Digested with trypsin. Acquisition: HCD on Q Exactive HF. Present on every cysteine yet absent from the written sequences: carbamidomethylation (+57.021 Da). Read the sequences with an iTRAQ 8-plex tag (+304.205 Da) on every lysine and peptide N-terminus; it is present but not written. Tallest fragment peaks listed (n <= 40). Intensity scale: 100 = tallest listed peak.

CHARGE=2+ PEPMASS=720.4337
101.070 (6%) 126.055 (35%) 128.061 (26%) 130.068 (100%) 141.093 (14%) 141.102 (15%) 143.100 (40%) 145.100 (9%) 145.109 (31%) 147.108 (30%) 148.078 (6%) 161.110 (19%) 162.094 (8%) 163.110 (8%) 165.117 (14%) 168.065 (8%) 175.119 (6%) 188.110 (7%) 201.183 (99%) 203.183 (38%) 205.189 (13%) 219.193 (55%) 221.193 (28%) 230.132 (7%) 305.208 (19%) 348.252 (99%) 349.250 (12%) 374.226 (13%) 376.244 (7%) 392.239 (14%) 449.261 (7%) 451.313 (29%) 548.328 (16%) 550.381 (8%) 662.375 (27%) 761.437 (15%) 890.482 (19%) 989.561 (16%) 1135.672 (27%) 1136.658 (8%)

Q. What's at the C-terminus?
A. Lysine, symbol K.

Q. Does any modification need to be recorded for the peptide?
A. Negative.

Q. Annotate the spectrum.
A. 451.313 -> y1+, 662.375 -> b4+, 305.208 -> intact tag, 890.482 -> b6+, 548.328 -> b3+, 761.437 -> b5+, 392.239 -> b1+, 550.381 -> y2+, 449.261 -> b2+

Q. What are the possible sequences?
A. SGVNVEVK (very high)

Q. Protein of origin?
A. Cytosol aminopeptidase (S-Lap1, Q9VSM6), residues 258 to 265 (shared; other genes: 1).

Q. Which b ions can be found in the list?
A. b1, b2, b3, b4, b5 and b6.

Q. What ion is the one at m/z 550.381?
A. The identity of the m/z 550.381 peak is y2+: the last 2 residues (VK), charge 1+.